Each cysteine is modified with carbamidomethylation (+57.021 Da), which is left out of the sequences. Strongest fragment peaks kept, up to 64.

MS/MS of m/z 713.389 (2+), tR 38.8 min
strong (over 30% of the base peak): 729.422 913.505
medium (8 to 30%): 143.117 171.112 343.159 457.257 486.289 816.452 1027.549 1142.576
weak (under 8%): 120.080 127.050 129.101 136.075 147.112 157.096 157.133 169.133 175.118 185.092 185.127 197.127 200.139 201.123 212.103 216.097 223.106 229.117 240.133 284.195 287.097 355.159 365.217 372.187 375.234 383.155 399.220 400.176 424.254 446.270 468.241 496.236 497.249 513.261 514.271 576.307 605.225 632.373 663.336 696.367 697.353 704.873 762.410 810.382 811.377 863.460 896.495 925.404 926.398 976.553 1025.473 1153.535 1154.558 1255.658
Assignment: GIIDNPSPSVASLR, probability 0.99
Mods: none | Intensity explained: 70% | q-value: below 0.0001 | Species: Caenorhabditis elegans | Order not fixed by the main ion series: G1-I2, S9-V10, S12-L13
Peak labels:
913.51,y9
729.42,y7
1142.58,y11
143.12,a2
1027.55,y10
171.11,b2
816.45,y8
457.26,y9^2
343.16,internal IDN
446.27,y4
284.20,b3
175.12,y1
399.22,b4
229.12,internal ID
365.22,y7^2
468.24,internal PSPSV
375.23,y3
697.35,b7
496.24,b5-17
185.09,internal PS
632.37,y6
212.10,internal NP
513.26,b5
201.12,internal SL
1255.66,y12
157.10,internal PS-28
704.87,parent-17^2

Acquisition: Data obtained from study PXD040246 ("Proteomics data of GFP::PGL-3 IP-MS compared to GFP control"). Biological source: Caenorhabditis elegans. Sample details: material: embryos; treatment: heat stress (26 °C); extract: GFP-Trap immunoprecipitation. The protein sample was treated with trypsin for digestion. MS2 spectra: HCD, acquired on Orbitrap Exploris 480.